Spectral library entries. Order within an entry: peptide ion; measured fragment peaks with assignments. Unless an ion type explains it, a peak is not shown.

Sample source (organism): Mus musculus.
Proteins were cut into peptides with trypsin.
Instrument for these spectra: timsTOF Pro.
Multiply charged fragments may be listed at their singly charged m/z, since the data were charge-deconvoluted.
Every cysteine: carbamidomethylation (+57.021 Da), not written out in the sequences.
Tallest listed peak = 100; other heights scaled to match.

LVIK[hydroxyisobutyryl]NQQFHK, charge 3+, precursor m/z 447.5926
- 401.203 | 1 y6^2,
- 559.300 | 3 y4,
- 670.330 | 3 y5-NH3,
- 801.400 | 12 y6,
- 1015.531 | 15 y7,
- 1111.586 | 8 y8-NH3,
- 1128.613 | 100 y8,
- 1210.653 | 2 y9-NH3,
- 1227.683 | 38 y9,
- 1340.769 | 29 p
Assignment confidence: 90%

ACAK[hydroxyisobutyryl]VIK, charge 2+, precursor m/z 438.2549
- 232.075 | 6 b2,
- 260.195 | 1 y2,
- 303.114 | 1 b3,
- 385.247 | 2 int(AK[hydroxyisobutyryl]V),
- 446.205 | 1 int(CAK[hydroxyisobutyryl]),
- 517.244 | 3 b4,
- 545.273 | 3 int(CAK[hydroxyisobutyryl]V),
- 573.397 | 19 y4,
- 616.309 | 8 b5,
- 644.434 | 98 y5,
- 701.399 | 2 a6,
- 729.396 | 11 b6,
- 804.467 | 41 y6,
- 875.502 | 100 p
Assignment confidence: 90%

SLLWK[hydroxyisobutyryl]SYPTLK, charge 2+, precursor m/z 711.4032
- 314.206 | 14 b3,
- 346.182 | 4 y6-NH3^2,
- 440.278 | 4 y4-H2O,
- 458.292 | 16 y4,
- 482.269 | 8 b4-H2O,
- 500.287 | 11 b4,
- 514.303 | 11 int(LWK[hydroxyisobutyryl]),
- 621.358 | 31 y5,
- 686.420 | 6 a5,
- 696.408 | 7 b5-H2O,
- 702.397 | 10 p-H2O^2,
- 708.388 | 65 y6,
- 714.418 | 18 b5,
- 784.431 | 3 b6-NH3,
- 801.441 | 10 b6,
- 922.521 | 65 y7,
- 946.502 | 18 b7-H2O,
- 964.511 | 7 b7,
- 1061.569 | 3 b8,
- 1108.603 | 59 y8,
- 1221.684 | 100 y9,
- 1257.690 | 5 b10-H2O
Assignment confidence: 90%

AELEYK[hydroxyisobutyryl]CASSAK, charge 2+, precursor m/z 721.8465
- 201.089 | 1 b2,
- 305.185 | 2 y3,
- 314.170 | 3 b3,
- 392.213 | 3 y4,
- 415.220 | 2 a4,
- 443.212 | 8 b4,
- 463.251 | 1 y5,
- 606.279 | 7 b5,
- 623.284 | 12 y6,
- 820.411 | 6 b6,
- 837.413 | 15 y7,
- 982.474 | 1 y8-H2O,
- 1000.479 | 30 y8,
- 1051.478 | 2 b8,
- 1129.521 | 12 y9,
- 1225.590 | 1 y10-NH3,
- 1242.605 | 24 y10,
- 1371.642 | 3 y11,
- 1442.689 | 100 p
Assignment confidence: 90%